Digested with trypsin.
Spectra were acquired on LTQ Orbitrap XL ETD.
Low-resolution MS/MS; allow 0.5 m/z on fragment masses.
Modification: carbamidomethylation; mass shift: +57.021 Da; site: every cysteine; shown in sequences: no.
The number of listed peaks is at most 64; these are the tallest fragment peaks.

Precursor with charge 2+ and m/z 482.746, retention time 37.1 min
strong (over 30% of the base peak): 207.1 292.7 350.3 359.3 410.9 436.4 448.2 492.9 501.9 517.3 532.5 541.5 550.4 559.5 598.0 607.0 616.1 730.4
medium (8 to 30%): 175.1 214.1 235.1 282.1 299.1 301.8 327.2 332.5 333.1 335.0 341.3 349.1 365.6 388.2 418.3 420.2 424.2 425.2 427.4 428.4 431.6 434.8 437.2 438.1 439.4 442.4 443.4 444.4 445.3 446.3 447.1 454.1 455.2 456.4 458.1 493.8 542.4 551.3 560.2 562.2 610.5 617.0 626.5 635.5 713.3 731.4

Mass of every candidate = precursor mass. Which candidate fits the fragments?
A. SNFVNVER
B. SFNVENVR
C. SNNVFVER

B, i.e. SFNVENVR.

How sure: 0.99
Fragment ions: 175.1 = y1, 388.2 = y3, 517.3 = y4, 730.4 = y6, 235.1 = b2, 349.1 = b3, 448.2 = b4, 207.1 = a2, 731.4 = y6 13C